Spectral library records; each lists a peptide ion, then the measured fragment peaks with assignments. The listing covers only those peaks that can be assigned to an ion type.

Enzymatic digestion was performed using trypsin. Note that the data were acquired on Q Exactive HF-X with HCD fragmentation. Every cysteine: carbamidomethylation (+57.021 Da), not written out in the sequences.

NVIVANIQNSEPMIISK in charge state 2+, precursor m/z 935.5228
129.104 11 y1-18
130.088 7 y1-17
147.115 18 y1
185.167 8 internal-VI-28
186.126 50 a2
213.163 12 internal-VI
214.122 100 b2
234.148 37 y2
285.160 19 internal-VAN
299.212 8 a3
327.207 99 b3
342.189 7 internal-PMI
347.234 39 y3
398.243 16 internal-IVAN
426.278 32 b4
460.321 9 y4
497.315 15 b5
594.335 11 b6-17
611.358 12 b6
688.416 66 y6
707.422 9 b7-17
724.448 14 b7
817.461 7 y7
904.495 12 y8
1018.536 22 y9
1129.570 20 y10-17
1146.603 34 y10
1259.692 15 y11
1373.728 24 y12
1444.769 32 y13
1543.836 17 y14
Confidence in the match: 0.99

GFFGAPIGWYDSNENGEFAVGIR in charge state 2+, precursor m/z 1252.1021
120.083 31 immonium F
175.122 25 y1
183.152 32 internal-PI-28
205.100 15 b2
211.147 16 internal-PI
226.121 8 internal-GAP
268.169 22 internal-PIG
276.138 10 internal-FGA
339.208 7 internal-GAPI
345.230 76 y3
352.172 8 b3
409.194 23 b4
444.299 20 y4
452.235 58 a5
454.252 16 internal-PIGW
480.229 29 b5
515.337 25 y5
577.287 11 b6
617.319 10 internal-PIGWY
662.408 30 y6
690.371 16 b7
747.398 9 b8
848.479 17 y8
915.461 8 b9-18
933.476 17 b9
962.517 22 y9
1003.975 15 y18-17^2
1012.493 100 y18^2
1048.001 13 y19^2
1091.553 13 y10
1205.601 15 y11
1292.641 42 y12
1407.675 44 y13
1570.736 58 y14
1756.805 16 y15
1813.852 38 y16
2023.969 15 y18
Confidence in the match: 0.99

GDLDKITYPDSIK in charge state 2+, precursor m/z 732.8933
129.104 97 y1-18
130.088 23 y1-17
136.078 42 immonium Y
147.115 55 y1
173.058 9 b2
173.131 7 internal-SI-28
201.126 9 internal-SI
213.089 9 internal-PD
229.121 18 internal-DL
244.133 37 internal-DK
258.148 6 a3
260.201 13 y2
282.112 6 internal-PDS-18
286.145 20 b3
300.124 10 internal-PDS
347.234 35 y3
357.218 12 internal-LDK
401.172 26 b4
413.205 7 internal-PDSI
470.304 10 internal-LDKI
529.269 14 b5
532.811 24 y9^2
559.317 78 y5
590.324 14 y10^2
614.362 7 a6
624.345 14 b6-18
642.355 48 b6
646.869 18 y11^2
704.375 8 y12^2
722.384 36 y6
723.888 18 precursor-18^2
743.403 15 b7
823.431 100 y7
888.458 10 b8-18
906.469 25 b8
936.517 72 y8
1064.615 17 y9
1118.552 6 b10
1179.637 16 y10
1205.593 9 b11
Confidence in the match: 0.99

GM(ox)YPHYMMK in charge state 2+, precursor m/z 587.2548
104.055 11 immonium M
110.073 22 immonium H
129.104 84 y1-18
130.088 52 y1-17
136.078 85 immonium Y
141.068 19 b2-64
147.115 89 y1
205.067 100 b2
278.157 16 y2
304.133 11 b3-64
355.165 13 y5^2
368.131 10 b3
398.189 17 internal-YPH
403.694 18 y6^2
409.199 16 y3
485.223 11 y7^2
529.228 13 internal-PHYM
572.265 32 y4
709.325 26 y5
806.380 85 y6
969.444 26 y7
Confidence in the match: 0.99

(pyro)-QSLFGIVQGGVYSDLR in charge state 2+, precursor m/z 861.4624
120.083 54 immonium F
136.078 11 immonium Y
175.122 12 y1
228.139 6 internal-VQ
288.208 30 y2
312.161 8 b3
318.186 9 internal-LFG
431.234 24 a4
459.230 46 b4
490.269 10 y4
516.253 100 b5
601.342 20 a6
629.338 28 b6
653.337 15 y5
809.420 14 y7
866.451 55 y8
977.475 11 y9-17
994.516 41 y9
1093.580 71 y10
1263.688 10 y12
Confidence in the match: 0.99